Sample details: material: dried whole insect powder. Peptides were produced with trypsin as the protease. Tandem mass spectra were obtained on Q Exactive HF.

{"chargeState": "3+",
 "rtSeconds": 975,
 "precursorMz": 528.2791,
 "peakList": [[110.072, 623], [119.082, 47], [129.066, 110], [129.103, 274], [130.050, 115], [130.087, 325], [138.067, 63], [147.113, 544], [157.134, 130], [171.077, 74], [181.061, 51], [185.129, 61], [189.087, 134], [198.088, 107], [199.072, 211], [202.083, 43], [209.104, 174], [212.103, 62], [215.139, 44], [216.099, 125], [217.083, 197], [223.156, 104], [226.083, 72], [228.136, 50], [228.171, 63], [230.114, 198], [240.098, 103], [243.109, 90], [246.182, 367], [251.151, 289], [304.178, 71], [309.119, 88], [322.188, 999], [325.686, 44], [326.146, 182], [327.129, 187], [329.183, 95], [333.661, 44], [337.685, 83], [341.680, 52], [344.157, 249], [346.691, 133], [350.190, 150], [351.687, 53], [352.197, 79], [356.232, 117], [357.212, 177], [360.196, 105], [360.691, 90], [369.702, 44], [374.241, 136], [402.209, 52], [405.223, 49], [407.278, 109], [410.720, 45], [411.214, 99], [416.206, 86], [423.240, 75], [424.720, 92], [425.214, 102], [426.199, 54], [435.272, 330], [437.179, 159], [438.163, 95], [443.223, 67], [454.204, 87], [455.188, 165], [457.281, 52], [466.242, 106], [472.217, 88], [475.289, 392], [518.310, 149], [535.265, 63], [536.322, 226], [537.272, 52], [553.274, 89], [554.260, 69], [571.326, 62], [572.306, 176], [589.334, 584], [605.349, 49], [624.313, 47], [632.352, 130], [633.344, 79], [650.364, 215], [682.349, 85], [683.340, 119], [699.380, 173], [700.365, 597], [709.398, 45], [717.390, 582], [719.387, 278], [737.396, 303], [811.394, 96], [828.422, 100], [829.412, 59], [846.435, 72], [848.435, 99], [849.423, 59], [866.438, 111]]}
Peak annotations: 147.113 y(1); 246.182 y(2); 374.241 y(3); 475.289 y(4); 589.334 y(5); 717.390 y(6); 846.435 y(7); 185.129 b(2); 322.188 b(3); 435.272 b(4); 536.322 b(5); 650.364 b(6); 325.686 b(6)^2; 737.396 b(7); 866.438 b(8); 129.103 y(1)-H2O; 130.087 y(1)-NH3; 228.171 y(2)-H2O; 356.232 y(3)-H2O; 357.212 y(3)-NH3; 457.281 y(4)-H2O; 571.326 y(5)-H2O; 572.306 y(5)-NH3; 699.380 y(6)-H2O; 700.365 y(6)-NH3; 350.190 y(6)-H2O^2; 828.422 y(7)-H2O; 829.412 y(7)-NH3; 304.178 b(3)-H2O; 518.310 b(5)-H2O; 632.352 b(6)-H2O; 719.387 b(7)-H2O; 360.196 b(7)-H2O^2; 360.691 b(7)-NH3^2; 848.435 b(8)-H2O; 424.720 b(8)-H2O^2; 425.214 b(8)-NH3^2; 157.134 a(2); 407.278 a(4); 709.398 a(7); 189.087 SE-CO internal; 198.088 TN-H2O internal; 199.072 SE-H2O internal; 202.083 NS internal; 209.104 AH internal; 212.103 TQ-H2O internal; 215.139 LT internal; 216.099 TN internal; 217.083 SE internal; 223.156 HL-CO internal; 228.136 QV internal; 230.114 TQ internal; 243.109 QN internal; 251.151 HL internal; 326.146 QNT-H2O internal; 329.183 LTN internal; 344.157 QNT internal; 352.197 HLT internal; 443.223 NTQV internal; 466.242 HLTN internal; 472.217 QNTQ internal; 110.072 H immonium
Potential peptides:
  LAHLTNSEQNTQVK, 0.99
Elemental formula: C66H111N21O24; Precursor mass error: +2.8 ppm; Intensity explained: 80%; Cleavages seen: 12 of 13